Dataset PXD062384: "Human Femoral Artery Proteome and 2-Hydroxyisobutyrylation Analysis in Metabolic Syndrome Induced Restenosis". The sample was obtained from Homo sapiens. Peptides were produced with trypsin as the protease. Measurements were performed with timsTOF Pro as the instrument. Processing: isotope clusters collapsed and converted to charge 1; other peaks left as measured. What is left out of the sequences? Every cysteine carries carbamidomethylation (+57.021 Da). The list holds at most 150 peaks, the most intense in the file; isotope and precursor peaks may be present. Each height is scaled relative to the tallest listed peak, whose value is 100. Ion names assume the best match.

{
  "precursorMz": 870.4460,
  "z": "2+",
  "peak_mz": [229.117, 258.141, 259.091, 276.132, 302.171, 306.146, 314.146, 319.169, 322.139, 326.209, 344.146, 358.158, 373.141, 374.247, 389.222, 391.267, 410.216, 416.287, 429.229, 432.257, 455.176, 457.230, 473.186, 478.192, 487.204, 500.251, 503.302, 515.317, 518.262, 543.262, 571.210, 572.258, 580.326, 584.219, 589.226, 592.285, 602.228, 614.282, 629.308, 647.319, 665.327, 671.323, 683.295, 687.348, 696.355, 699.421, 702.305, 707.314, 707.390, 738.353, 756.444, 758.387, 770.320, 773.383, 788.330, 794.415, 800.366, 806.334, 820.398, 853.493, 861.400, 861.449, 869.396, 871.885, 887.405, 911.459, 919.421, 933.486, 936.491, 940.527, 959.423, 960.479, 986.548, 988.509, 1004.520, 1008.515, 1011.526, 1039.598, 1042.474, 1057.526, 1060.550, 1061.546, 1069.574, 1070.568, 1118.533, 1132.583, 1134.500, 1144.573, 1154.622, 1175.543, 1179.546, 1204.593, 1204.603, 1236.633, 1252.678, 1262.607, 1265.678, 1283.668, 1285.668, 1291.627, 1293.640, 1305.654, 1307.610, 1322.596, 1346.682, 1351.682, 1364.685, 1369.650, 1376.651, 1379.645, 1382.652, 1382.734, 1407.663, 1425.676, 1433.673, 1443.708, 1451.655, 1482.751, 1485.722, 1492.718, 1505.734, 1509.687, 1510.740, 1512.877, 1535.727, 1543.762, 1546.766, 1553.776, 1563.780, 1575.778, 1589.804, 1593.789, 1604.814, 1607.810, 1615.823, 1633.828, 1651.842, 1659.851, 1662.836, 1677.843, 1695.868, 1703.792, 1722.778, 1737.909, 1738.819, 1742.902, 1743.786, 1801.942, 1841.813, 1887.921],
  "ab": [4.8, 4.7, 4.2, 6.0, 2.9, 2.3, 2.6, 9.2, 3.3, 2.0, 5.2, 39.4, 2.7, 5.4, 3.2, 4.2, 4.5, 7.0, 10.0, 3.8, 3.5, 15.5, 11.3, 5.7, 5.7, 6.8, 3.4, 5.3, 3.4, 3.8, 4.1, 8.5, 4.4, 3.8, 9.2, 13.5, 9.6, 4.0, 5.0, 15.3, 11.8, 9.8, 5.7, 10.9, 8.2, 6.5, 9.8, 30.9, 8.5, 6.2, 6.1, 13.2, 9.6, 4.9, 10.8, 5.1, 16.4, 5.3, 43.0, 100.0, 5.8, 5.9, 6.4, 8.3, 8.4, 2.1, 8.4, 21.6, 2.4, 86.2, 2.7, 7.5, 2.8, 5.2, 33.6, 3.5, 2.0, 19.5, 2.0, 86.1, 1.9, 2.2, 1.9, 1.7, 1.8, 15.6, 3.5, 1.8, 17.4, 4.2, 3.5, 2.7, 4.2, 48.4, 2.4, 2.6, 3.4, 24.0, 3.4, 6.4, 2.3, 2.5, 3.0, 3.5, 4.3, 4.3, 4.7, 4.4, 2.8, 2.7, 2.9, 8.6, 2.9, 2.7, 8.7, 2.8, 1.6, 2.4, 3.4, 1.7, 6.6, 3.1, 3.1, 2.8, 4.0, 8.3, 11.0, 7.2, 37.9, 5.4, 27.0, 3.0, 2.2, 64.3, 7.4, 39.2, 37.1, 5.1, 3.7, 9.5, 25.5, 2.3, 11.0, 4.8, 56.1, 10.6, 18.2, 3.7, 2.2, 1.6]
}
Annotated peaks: 853.493 y8, 940.527 y9, 358.158 b3, 1283.668 y12, 1039.598 y10, 1154.622 y11, 800.366 b7, 457.230 b4, 473.186 internal EVED, 1382.734 y13, 887.405 b8, 416.287 y4, 699.421 y6, 756.444 y7, 861.449 precursor-H2O^2, 683.295 b6-H2O, 487.204 internal EEVE, 1575.778 b15-H2O, 344.146 internal VED, 229.117 b2, 1593.789 b15
Peptide call: VEEVEDVSPGPWGLVK (99%)
Modifications: none
Elemental formula: C79H122N18O26
Calculated monoisotopic mass: 1738.8778 Da
Precursor mass error: -0.2 ppm
Explained intensity: 26%
Bonds covered: 11 of 15
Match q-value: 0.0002
Organism: Homo sapiens
Stretches of unproven order: V1-E2, P11-W12, G13-V15